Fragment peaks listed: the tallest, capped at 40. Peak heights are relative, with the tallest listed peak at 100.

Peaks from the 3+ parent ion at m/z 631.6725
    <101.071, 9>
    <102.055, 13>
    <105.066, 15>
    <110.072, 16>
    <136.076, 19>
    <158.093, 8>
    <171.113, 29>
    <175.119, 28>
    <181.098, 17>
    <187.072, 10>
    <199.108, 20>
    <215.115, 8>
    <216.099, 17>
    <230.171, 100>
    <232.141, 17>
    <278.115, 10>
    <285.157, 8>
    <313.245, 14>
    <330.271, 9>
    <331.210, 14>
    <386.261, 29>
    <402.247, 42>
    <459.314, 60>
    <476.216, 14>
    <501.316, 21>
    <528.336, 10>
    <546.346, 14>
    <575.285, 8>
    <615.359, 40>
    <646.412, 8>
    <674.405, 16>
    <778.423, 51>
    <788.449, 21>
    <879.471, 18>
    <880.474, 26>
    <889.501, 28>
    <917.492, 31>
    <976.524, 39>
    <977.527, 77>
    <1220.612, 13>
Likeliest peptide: TK(tmt)SQGGEPTYNVAVGR
Chance of being right: 99%
Modifications: a TMT 6/10/11-plex tag on K2
Precursor mass error: +0.1 ppm
Protein match: Profilin-2 (PFN2, P35080)
Position in protein: 90-105
Neutral mass: 1891.996 Da
Annotated peaks: Q immonium (101.071) | E immonium (102.055) | Y immonium (136.076) | y1-NH3 (158.093) | internal VA (171.113) | y1 (175.119) | internal PT-H2O (181.098) | internal GE (187.072) | internal PT (199.108) | y2-NH3 (215.115) | internal SQ (216.099) | intact tag (230.171) | y2 (232.141) | internal YN (278.115) | internal NVA (285.157) | y3 (331.210) | y4 (402.247) | b2 (459.314) | internal PTYN (476.216) | y5 (501.316) | b3-H2O (528.336) | b3 (546.346) | internal PTYNV (575.285) | y6 (615.359) | a4 (646.412) | b4 (674.405) | y7 (778.423) | b6 (788.449) | y8 (879.471) | a7 (889.501) | b7 (917.492) | y9 (976.524)

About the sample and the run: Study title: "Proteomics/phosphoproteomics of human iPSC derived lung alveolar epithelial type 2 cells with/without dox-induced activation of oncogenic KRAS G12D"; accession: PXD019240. Species: Homo sapiens. Experimental condition: strain: iPSC line with NKX2-1 GFP and SFTPC tdTomato reporters; material: iPSC-derived alveolar epithelial type 2 cells; genotype: doxycycline-inducible KRAS G12D in AAVS1; extract: whole proteome; tmt mix: doxycycline vs vehicle. Protease for the digest: trypsin. Instrument used: Q Exactive HF-X. The software merged each recognised isotope cluster into one peak at charge 1.